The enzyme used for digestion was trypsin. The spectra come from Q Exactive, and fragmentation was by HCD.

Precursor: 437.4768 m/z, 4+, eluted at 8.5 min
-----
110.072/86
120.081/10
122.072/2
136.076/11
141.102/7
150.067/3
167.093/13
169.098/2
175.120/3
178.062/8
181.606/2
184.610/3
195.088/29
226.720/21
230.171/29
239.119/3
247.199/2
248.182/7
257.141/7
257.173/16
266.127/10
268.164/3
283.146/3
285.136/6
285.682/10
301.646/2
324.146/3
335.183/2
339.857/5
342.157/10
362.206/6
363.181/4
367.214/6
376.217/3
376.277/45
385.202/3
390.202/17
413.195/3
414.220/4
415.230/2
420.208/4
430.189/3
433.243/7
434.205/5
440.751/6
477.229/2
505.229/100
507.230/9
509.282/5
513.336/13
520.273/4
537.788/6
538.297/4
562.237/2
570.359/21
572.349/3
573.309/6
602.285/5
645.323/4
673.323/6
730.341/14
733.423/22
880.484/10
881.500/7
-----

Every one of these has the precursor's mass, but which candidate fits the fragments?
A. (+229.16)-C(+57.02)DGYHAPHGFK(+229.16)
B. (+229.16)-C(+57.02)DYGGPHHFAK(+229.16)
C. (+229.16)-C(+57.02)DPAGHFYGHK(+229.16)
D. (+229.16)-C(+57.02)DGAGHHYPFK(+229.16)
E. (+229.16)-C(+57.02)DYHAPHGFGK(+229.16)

C.

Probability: 90%
Peak identities: y(1) +K(+229.16) = 376.277; y(2) +H = 513.336; y(2)++ = 257.173; y(3) +G = 570.359; y(3)++ = 285.682; y(4) +Y = 733.423; y(4)++ = 367.214; y(5) +F = 880.484; y(5)++ = 440.751; y(6)++ +H = 509.282; y(6)+++ = 339.857; y(7)++ +G = 537.788; y(8)++ +A = 573.309; b(1) +(+229.16)-C(+57.02) = 390.202; b(2) +D = 505.229; b(3) +P = 602.285; b(4) +A = 673.323; b(5) +G = 730.341; b(6)++ +H = 434.205; a(1) = 362.206; a(2) = 477.229; a(4) = 645.323; internal PA-CO = 141.102; internal GH-CO = 167.093; internal PA = 169.098; internal GH = 195.088; internal HF-CO = 257.141; internal AGH = 266.127; internal HF = 285.136; internal GHF = 342.157; internal PAGH = 363.181; internal AGHF = 413.195; immonium H = 110.072; immonium F = 120.081; immonium Y = 136.076; whole tag = 230.171; y(7)++ iso1 = 538.297; y(5) iso1 = 881.500